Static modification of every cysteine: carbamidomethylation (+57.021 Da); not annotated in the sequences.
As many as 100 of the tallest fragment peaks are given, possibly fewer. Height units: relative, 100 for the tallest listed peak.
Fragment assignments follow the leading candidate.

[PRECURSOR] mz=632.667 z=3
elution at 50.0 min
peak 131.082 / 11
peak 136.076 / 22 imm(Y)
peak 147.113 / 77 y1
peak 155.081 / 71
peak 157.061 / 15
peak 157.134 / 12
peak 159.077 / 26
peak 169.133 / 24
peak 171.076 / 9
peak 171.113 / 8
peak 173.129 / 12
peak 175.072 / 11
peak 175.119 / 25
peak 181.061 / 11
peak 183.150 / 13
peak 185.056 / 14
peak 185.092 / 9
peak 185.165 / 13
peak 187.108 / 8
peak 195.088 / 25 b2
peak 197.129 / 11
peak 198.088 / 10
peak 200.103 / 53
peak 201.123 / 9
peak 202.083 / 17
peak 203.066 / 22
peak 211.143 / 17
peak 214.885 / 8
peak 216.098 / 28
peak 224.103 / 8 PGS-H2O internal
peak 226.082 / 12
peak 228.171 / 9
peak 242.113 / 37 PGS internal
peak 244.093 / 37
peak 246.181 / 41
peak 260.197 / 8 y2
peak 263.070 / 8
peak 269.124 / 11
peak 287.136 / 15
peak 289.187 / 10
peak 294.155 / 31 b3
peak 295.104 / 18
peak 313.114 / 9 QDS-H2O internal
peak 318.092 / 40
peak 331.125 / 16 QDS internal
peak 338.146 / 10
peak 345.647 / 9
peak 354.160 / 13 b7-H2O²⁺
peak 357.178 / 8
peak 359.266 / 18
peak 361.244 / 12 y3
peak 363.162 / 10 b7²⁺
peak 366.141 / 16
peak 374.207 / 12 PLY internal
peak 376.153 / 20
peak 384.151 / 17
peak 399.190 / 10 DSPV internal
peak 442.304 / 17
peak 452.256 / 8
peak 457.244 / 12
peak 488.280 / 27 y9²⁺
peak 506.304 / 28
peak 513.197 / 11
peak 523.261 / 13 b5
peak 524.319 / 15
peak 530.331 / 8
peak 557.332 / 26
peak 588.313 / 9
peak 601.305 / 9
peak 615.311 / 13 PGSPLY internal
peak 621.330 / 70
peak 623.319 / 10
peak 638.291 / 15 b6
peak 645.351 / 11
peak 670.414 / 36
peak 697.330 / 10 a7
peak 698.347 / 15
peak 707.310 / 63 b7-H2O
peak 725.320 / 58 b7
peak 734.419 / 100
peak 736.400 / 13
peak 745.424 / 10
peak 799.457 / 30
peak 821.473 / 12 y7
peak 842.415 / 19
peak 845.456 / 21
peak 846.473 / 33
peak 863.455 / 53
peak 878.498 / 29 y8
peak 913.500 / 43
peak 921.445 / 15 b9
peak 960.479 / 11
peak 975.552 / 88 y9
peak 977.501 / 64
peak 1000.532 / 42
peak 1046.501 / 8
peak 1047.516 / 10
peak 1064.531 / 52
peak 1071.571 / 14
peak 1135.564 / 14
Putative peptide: GHVTQDSPVPGSPLYTIK [0.99]
Modified residues: none; Molecular formula: C85H134N22O27; Calculated monoisotopic mass: 1894.9789 Da; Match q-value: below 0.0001; Species: Dreissena polymorpha; Precursor neutral mass: 1894.979 Da

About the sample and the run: The specimen is from Dreissena polymorpha. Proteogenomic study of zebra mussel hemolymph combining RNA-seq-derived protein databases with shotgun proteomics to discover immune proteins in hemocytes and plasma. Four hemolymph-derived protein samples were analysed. Digestion was done with trypsin. Acquisition was done on Q Exactive.